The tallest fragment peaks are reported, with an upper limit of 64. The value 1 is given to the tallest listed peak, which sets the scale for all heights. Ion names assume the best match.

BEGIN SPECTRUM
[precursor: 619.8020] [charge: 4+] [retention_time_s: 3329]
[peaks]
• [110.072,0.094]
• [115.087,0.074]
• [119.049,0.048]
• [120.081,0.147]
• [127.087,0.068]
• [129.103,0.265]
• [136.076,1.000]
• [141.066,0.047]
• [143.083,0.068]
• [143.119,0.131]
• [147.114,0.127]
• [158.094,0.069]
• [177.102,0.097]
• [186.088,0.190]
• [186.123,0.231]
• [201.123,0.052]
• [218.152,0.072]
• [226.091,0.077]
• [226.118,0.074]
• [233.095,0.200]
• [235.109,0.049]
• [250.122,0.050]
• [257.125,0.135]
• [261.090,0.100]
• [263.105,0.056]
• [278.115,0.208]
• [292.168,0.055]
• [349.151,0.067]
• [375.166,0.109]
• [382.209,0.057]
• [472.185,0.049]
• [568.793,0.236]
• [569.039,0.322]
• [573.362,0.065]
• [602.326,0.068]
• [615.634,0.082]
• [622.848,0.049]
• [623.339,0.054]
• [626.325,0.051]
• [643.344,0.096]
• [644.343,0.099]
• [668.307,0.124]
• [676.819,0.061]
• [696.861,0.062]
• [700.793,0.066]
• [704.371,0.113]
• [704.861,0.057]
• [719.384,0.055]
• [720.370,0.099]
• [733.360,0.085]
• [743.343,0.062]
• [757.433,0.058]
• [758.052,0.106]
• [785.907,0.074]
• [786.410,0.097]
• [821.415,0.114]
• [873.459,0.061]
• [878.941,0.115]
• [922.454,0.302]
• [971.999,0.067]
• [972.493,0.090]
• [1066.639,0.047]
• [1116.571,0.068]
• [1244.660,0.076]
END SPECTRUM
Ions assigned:
147.114 → y1 +K
218.152 → y2 +A
573.362 → y5 +ELI
1116.571 → y9
1244.660 → y10 +K
622.848 → y10++
704.371 → y11++ +Y
785.907 → y12++ +Y
821.415 → y13++ +A
878.941 → y14++ +D
922.454 → y15++ +S
971.999 → y16++ +V
278.115 → b2 +YN
349.151 → b3 +A
129.103 → y1-H2O
201.123 → y2-NH3
261.090 → b2-NH3
250.122 → a2
257.125 → int. NAA
110.072 → imm. H
136.076 → imm. Y
786.410 → y12++ isotope
972.493 → y16++ isotope
Putative peptide: YNAANVSDAYYKQDYHELIAK
Est. probability: 99%
PTMs: none; Formula: C112H162N28O36; Mass error: +3.3 ppm; Backbone bonds with an ion: 13 of 20; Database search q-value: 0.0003; Source protein: Nebulin isoform X1 (NEB, A0ABM5F1Q5); Protein positions: 1282-1302

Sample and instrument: The study's record names Anolis carolinensis and Pogona vitticeps. Experimental condition: material: back skin. The digestion used trypsin. Fragmentation was carried out by HCD, with Orbitrap Exploris 480 as the instrument.